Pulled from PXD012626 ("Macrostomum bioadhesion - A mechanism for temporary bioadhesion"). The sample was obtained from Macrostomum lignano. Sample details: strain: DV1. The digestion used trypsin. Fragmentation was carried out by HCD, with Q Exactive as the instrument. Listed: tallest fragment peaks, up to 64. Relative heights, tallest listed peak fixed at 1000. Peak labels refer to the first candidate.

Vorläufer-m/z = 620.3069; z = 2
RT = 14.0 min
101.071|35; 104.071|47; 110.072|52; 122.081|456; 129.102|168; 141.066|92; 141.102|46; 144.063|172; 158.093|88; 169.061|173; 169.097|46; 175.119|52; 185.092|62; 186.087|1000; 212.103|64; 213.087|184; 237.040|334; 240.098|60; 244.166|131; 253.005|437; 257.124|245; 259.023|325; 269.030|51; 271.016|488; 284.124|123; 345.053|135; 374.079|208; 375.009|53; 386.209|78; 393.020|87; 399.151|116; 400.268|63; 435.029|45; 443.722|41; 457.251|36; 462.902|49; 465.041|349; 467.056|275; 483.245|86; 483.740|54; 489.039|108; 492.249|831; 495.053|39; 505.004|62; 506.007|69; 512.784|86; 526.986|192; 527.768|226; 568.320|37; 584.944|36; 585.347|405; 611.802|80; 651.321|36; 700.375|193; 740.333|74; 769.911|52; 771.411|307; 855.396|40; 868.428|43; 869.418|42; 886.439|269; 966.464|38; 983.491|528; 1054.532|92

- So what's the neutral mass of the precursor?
  From (m/z − 1.00728) × 2 we get 1238.599 Da.

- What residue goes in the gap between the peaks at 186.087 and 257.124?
  The step is 71.037; alanine (A) has residue mass 71.037 and matches it.

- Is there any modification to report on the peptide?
  No reportable modification.

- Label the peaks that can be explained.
  m/z 186.09: b2
m/z 492.25: y9(2+)
m/z 983.49: y9
m/z 585.35: y5
m/z 771.41: y7
m/z 886.44: y8
m/z 257.12: b3
m/z 527.77: y10(2+)
m/z 700.38: y6
m/z 213.09: internal PD
m/z 169.06: b2-NH3
m/z 129.10: y1-H2O
m/z 244.17: y2
m/z 284.12: internal APD
m/z 399.15: internal PDAD
m/z 1054.53: y10
m/z 158.09: a2
m/z 483.25: y9-H2O(2+)
m/z 386.21: y7(2+)
m/z 400.27: y3
m/z 185.09: internal PD-CO
m/z 240.10: b3-NH3
m/z 483.74: y9-NH3(2+)
m/z 141.10: internal AP-CO
m/z 169.10: internal AP
m/z 868.43: y8-H2O
m/z 869.42: y8-NH3
m/z 443.72: y8(2+)
m/z 966.46: y9-NH3
m/z 568.32: y5-NH3
m/z 101.07: imm(Q)

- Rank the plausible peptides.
  * ANAPDADGQRPK | 0.99

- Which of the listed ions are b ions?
  b2 and b3.

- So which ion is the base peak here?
  The annotation at m/z 186.087 is b2, which stands for the first 2 residues (AN), charge 1+.

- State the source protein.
  TNase-like domain-containing protein (BOX15_Mlig010255g1, A0A267EPY9), residues 421 to 432 (other genes whose proteins hold it: 5).